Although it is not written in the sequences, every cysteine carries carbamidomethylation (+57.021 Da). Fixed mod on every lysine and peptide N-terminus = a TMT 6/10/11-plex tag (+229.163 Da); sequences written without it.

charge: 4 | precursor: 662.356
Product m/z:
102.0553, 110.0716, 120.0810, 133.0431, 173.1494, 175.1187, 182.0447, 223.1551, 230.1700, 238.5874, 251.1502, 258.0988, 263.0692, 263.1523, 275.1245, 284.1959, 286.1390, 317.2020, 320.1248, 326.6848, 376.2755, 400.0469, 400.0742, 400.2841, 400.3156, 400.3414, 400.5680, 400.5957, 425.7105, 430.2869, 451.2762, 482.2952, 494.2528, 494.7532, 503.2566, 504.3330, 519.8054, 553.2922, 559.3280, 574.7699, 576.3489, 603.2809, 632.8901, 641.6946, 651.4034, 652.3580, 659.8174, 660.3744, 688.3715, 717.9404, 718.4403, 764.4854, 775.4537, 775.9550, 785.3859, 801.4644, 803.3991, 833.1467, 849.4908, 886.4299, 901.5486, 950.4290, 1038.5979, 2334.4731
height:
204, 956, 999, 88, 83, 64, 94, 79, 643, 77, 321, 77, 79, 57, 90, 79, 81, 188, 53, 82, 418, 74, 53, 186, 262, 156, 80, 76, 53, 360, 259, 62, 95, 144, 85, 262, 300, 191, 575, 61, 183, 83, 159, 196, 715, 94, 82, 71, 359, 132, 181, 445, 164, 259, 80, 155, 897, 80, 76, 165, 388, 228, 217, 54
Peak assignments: imm(E) (102.06), imm(H) (110.07), imm(F) (120.08), internal-LH-28 (223.16), intact tag (230.17), internal-LH (251.15), internal-DM[Oxidation] (263.07), internal-HH (275.12), internal-GLI (284.20), internal-DGL (286.14), b1 (317.20), internal-FDG (320.12), y1 (376.28), b2 (430.29), y5(2+) (451.28), y2 (504.33), y6(2+) (519.81), b3 (559.33), y7(2+) (576.35), y8(2+) (632.89), y3 (651.40), a4 (660.37), b4 (688.37), y10(2+) (717.94), y10(2+) iso1 (718.44), y4 (764.49), y11(2+) (775.45), y11(2+) iso1 (775.96), b5-18 (785.39), b5 (803.40), b6-64 (886.43), y5 (901.55), b6 (950.43), y6 (1038.60)
Suggested sequence: SLEEDM[Oxidation]FDGLILHHLFQK (0.99)
Mods: oxidation on M6
Molecular formula: C115[13C]8H190N26[15N]2O34S
Backbone bonds with an ion: 16 of 17
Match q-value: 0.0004
Protein match: Parvin, gamma (Parvg, A0ABK0M1T9)

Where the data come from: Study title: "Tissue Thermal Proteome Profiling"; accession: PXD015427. Species sampled: Rattus norvegicus. The enzyme used for digestion was trypsin. The mass spectrometer used was Q Exactive, with HCD as the fragmentation method.